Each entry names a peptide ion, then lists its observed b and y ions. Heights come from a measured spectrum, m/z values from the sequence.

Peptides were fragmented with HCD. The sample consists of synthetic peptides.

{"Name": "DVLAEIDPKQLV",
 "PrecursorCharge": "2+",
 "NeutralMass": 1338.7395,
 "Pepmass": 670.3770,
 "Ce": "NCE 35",
 "peakList": {"118.086": [120, "y1"], "215.103": [999, "b2"], "231.170": [110, "y2"], "328.187": [679, "b3"], "359.229": [80, "y3"], "399.224": [260, "b4"], "487.324": [90, "y4"], "528.266": [170, "b5"], "584.377": [979, "y5"], "641.350": [40, "b6"], "699.404": [110, "y6"], "756.377": [40, "b7"], "812.488": [80, "y7"], "941.530": [120, "y8"], "981.525": [20, "b9"], "1012.567": [160, "y9"], "1109.584": [110, "b10"], "1125.651": [40, "y10"], "1222.668": [20, "b11"]}}

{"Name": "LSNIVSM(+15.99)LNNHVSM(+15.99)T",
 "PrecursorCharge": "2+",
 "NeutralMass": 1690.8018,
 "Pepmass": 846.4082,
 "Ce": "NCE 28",
 "peakList": {"201.123": [80, "b2"], "267.101": [100, "y2"], "315.166": [979, "b3"], "354.133": [120, "y3"], "428.250": [549, "b4"], "453.201": [40, "y4"], "527.319": [220, "b5"], "590.260": [120, "y5"], "632.787": [30, "y11++"], "689.329": [30, "y12++"], "704.303": [120, "y6"], "746.350": [40, "y13++"], "761.386": [60, "b7"], "786.879": [50, "b14++"], "818.346": [270, "y7"], "874.470": [30, "b8"], "931.430": [170, "y8"], "1078.466": [160, "y9"], "1165.498": [999, "y10"], "1239.615": [50, "b11"], "1264.566": [619, "y11"], "1338.683": [100, "b12"], "1377.650": [50, "y12"], "1425.715": [50, "b13"]}}

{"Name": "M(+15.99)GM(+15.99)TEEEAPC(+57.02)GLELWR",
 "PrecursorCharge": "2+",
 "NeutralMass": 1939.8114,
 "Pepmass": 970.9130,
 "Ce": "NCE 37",
 "peakList": {"175.119": [280, "y1"], "205.064": [260, "b2"], "352.100": [250, "b3"], "361.198": [170, "y2"], "453.147": [50, "b4"], "474.282": [240, "y3"], "515.761": [30, "y8++"], "582.190": [20, "b5"], "603.325": [140, "y4"], "716.409": [50, "y5"], "773.430": [150, "y6"], "933.461": [80, "y7"], "1030.514": [999, "y8"], "1101.551": [410, "y9"], "1230.594": [210, "y10"], "1359.636": [200, "y11"], "1488.679": [100, "y12"], "1589.726": [100, "y13"]}}

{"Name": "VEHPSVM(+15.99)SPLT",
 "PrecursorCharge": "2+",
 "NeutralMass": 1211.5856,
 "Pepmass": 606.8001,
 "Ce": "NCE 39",
 "peakList": {"120.066": [340, "y1"], "229.118": [90, "b2"], "233.150": [100, "y2"], "275.635": [10, "b5++"], "325.169": [40, "b6++"], "330.202": [220, "y3"], "366.177": [999, "b3"], "398.687": [290, "b7++"], "417.234": [70, "y4"], "442.203": [100, "b8++"], "463.230": [40, "b4"], "490.729": [40, "b9++"], "550.262": [240, "b5"], "649.330": [609, "b6"], "750.370": [40, "y7"], "796.366": [380, "b7"], "883.398": [689, "b8"]}}

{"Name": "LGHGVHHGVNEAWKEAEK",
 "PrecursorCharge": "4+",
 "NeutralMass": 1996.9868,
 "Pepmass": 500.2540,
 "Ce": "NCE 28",
 "peakList": {"147.113": [250, "y1"], "171.113": [62, "b2"], "302.669": [62, "y5++"], "308.172": [187, "b3"], "347.193": [125, "y3"], "369.693": [187, "b7++"], "395.708": [125, "y6++"], "398.204": [62, "b8++"], "431.227": [312, "y7++"], "447.738": [62, "b9++"], "464.262": [62, "b5"], "466.565": [999, "y12+++"], "476.235": [312, "y4"], "495.748": [437, "y8++"], "504.760": [187, "b10++"], "512.251": [125, "y13+++"], "545.274": [62, "y14+++"], "552.770": [62, "y9++"], "564.281": [624, "y15+++"], "569.281": [624, "b11++"], "574.953": [62, "b16+++"], "601.320": [375, "b6"], "604.330": [375, "y5"], "604.800": [562, "b12++"], "609.968": [437, "y16+++"], "617.968": [312, "b17+++"], "628.975": [812, "y17+++"], "630.815": [687, "y11++"], "697.839": [125, "b13++"], "699.344": [187, "y12++"], "790.409": [250, "y6"], "845.918": [125, "y15++"]}}

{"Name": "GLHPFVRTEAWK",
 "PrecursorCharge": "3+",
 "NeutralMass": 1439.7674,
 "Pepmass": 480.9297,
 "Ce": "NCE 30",
 "peakList": {"147.113": [130, "y1"], "171.113": [20, "b2"], "308.172": [230, "b3"], "333.192": [40, "y2"], "404.229": [30, "y3"], "518.782": [40, "y8++"], "519.280": [40, "b9++"], "554.799": [40, "b10++"], "567.309": [999, "y9++"], "634.320": [20, "y5"], "635.838": [100, "y10++"], "647.838": [10, "b11++"], "790.421": [10, "y6"], "889.489": [30, "y7"], "1036.557": [30, "y8"], "1037.553": [20, "b9"], "1108.590": [20, "b10"], "1133.610": [20, "y9"]}}

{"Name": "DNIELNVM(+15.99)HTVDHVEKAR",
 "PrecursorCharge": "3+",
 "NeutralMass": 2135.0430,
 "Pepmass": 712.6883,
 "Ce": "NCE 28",
 "peakList": {"175.119": [90, "y1"], "230.077": [999, "b2"], "246.156": [20, "y2"], "343.161": [250, "b3"], "370.214": [110, "y6++"], "374.251": [40, "y3"], "427.728": [30, "y7++"], "472.204": [160, "b4"], "477.262": [10, "y8++"], "503.294": [80, "y4"], "527.786": [30, "y9++"], "585.288": [40, "b5"], "596.315": [70, "y10++"], "602.362": [60, "y5"], "669.833": [160, "y11++"], "699.331": [20, "b6"], "719.367": [150, "y12++"], "739.421": [130, "y6"], "776.388": [460, "y13++"], "798.399": [20, "b7"], "832.930": [609, "y14++"], "854.448": [60, "y7"], "897.452": [849, "y15++"], "953.516": [40, "y8"], "953.994": [210, "y16++"], "1054.564": [50, "y9"], "1191.623": [30, "y10"]}}

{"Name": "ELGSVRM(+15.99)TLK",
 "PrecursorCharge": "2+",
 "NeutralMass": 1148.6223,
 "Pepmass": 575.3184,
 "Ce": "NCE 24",
 "peakList": {"147.113": [619, "y1"], "243.134": [280, "b2"], "260.197": [180, "y2"], "425.744": [40, "y7++"], "445.724": [150, "b8++"], "454.255": [569, "y8++"], "502.266": [120, "b9++"], "510.797": [999, "y9++"], "664.381": [120, "y5"], "789.392": [40, "b7"], "890.440": [310, "b8"], "907.503": [559, "y8"], "1003.524": [779, "b9"]}}

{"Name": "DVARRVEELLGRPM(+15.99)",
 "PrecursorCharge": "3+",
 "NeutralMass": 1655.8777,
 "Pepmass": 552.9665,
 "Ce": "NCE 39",
 "peakList": {"166.053": [320, "y1"], "215.103": [399, "b2"], "263.106": [999, "y2"], "295.160": [40, "y5++"], "299.675": [439, "b5++"], "349.209": [40, "b6++"], "413.730": [639, "b7++"], "442.241": [40, "b4"], "476.229": [759, "y4"], "478.251": [759, "b8++"], "534.793": [399, "b9++"], "589.313": [599, "y5"], "591.336": [399, "b10++"], "608.329": [80, "y10++"], "619.846": [480, "b11++"], "697.897": [80, "b12++"], "702.397": [280, "y6"], "746.423": [40, "b13++"], "831.439": [160, "y7"]}}

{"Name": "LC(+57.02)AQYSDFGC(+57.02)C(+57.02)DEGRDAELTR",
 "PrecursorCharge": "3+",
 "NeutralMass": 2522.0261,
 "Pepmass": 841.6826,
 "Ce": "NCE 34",
 "peakList": {"175.119": [290, "y1"], "274.122": [619, "b2"], "276.167": [50, "y2"], "345.159": [190, "b3"], "389.251": [190, "y3"], "459.244": [100, "y8++"], "473.218": [60, "b4"], "518.293": [40, "y4"], "523.765": [420, "y9++"], "581.278": [30, "y10++"], "589.330": [420, "y5"], "661.294": [70, "y11++"], "704.357": [100, "y6"], "741.309": [80, "y12++"], "769.820": [300, "y13++"], "843.354": [999, "y14++"], "900.867": [240, "y15++"], "917.480": [60, "y8"], "944.383": [639, "y16++"], "1025.915": [599, "y17++"], "1046.522": [120, "y9"], "1089.944": [180, "y18++"], "1125.463": [549, "y19++"], "1205.478": [50, "y20++"]}}

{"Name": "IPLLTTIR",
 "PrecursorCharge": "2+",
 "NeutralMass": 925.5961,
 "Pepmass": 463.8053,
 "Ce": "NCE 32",
 "peakList": {"175.119": [70, "y1"], "211.144": [509, "b2"], "288.203": [20, "y2"], "324.228": [130, "b3"], "389.251": [60, "y3"], "407.263": [929, "y7++"], "437.312": [20, "b4"], "490.298": [430, "y4"], "603.382": [999, "y5"], "716.466": [749, "y6"], "813.519": [410, "y7"]}}

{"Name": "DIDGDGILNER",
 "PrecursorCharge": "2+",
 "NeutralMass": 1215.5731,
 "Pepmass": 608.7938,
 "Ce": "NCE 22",
 "peakList": {"175.119": [70, "y1"], "229.118": [779, "b2"], "304.162": [110, "y2"], "344.145": [300, "b3"], "401.167": [90, "b4"], "418.204": [370, "y3"], "494.738": [370, "y9++"], "516.194": [190, "b5"], "531.289": [829, "y4"], "551.280": [160, "y10++"], "573.215": [120, "b6"], "644.373": [110, "y5"], "686.299": [220, "b7"], "701.394": [450, "y6"], "799.383": [70, "b8"], "816.421": [150, "y7"], "873.442": [350, "y8"], "913.426": [10, "b9"], "988.469": [999, "y9"], "1042.469": [10, "b10"]}}

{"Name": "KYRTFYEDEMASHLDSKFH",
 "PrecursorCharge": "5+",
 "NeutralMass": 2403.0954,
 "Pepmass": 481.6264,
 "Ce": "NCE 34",
 "peakList": {"156.077": [999, "y1"], "259.640": [380, "y4++"], "303.145": [360, "y2"], "347.842": [20, "y9+++"], "348.695": [60, "b5++"], "373.695": [20, "y6++"], "430.227": [180, "b6++"], "431.240": [90, "y3"], "442.225": [370, "y7++"], "448.267": [20, "b3"], "485.741": [300, "y8++"], "494.748": [220, "b7++"], "518.272": [120, "y4"], "521.259": [480, "y9++"], "552.261": [599, "b8++"], "586.779": [170, "y10++"], "616.783": [190, "b9++"], "629.617": [20, "b15+++"], "633.299": [210, "y5"], "651.301": [20, "y11++"], "696.383": [70, "b5"], "708.814": [30, "y12++"], "746.383": [230, "y6"], "859.446": [60, "b6"], "883.442": [20, "y7"], "970.474": [10, "y8"], "988.489": [30, "b7"], "1103.516": [50, "b8"], "1232.558": [10, "b9"]}}